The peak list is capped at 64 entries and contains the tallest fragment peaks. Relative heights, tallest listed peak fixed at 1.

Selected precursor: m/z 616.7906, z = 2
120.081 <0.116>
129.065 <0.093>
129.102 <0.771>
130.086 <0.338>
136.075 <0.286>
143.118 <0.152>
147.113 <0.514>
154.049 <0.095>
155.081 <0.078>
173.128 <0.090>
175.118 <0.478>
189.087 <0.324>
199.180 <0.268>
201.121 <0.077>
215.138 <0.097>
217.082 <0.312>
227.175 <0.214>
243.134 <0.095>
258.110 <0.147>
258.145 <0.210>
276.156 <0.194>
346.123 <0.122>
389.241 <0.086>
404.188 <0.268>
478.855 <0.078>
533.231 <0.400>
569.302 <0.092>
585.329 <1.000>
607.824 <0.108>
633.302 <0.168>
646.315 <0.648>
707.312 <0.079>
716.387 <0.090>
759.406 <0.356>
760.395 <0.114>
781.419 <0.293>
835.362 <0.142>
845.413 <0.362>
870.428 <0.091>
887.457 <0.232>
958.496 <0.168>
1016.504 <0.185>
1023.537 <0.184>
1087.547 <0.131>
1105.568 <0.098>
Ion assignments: y1 175.118, y4 404.188, y5 533.231, y6 646.315, y7 759.406, y8 887.457, y9 1016.504, b2 217.082, b3 346.123, y8-NH3 870.428, a2 189.087
Putative peptide: SEEQLLEGGDR (near certain)
Modified residues: none
Mass error: -1.1 ppm
Backbone bonds with an ion: 7 of 10
Observed mass: 1231.567 Da
Order not fixed by the main ion series: S1-E2, G8-D10

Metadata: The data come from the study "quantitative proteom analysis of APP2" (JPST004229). The sample is from Arabidopsis thaliana. Enzyme used for proteolysis: trypsin. Recorded with HCD fragmentation (instrument: Orbitrap Exploris 480).